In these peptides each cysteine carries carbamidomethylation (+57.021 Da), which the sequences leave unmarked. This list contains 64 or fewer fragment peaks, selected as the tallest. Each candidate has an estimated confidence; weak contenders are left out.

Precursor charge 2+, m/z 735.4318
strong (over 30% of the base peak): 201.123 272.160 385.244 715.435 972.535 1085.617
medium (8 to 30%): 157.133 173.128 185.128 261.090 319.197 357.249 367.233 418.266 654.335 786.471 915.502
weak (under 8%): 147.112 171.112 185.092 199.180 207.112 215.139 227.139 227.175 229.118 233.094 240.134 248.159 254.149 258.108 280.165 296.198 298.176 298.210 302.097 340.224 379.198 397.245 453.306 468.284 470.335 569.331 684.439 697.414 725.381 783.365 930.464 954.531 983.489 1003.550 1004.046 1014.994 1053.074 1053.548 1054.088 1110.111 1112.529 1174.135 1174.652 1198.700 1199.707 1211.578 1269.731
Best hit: SIALIGEAPSIVATK
Reliability: 99%
Precursor error: -0.7 ppm
Explained intensity: 80%
Bonds covered: 10 of 14
Protein match: Fis family transcriptional regulator (B9G79_04180, A0A1Z3N5Q4)
Position in protein: 141-155
Taxon: Bdellovibrio bacteriovorus
Peak labels:
147.112: y1
157.133: int IA-CO
171.112: int IG
173.128: a2
185.092: int PS
185.128: int IA
199.180: int LI-CO
201.123: b2
227.175: int LI
248.159: y2
254.149: b3-H2O
258.108: int GEA
272.160: b3
280.165: int PSI-H2O
298.176: int PSI
298.210: int IAL
319.197: y3
357.249: a4
367.233: b4-H2O
385.244: b4
397.245: int PSIV
418.266: y4
468.284: int PSIVA
569.331: int PSIVAT
715.435: y7
786.471: y8
954.531: y10-H2O
972.535: y10
1085.617: y11
1198.700: y12
1269.731: y13

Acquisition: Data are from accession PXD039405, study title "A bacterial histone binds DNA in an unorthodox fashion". The proteins had been digested by trypsin. The peptide ions were fragmented by HCD.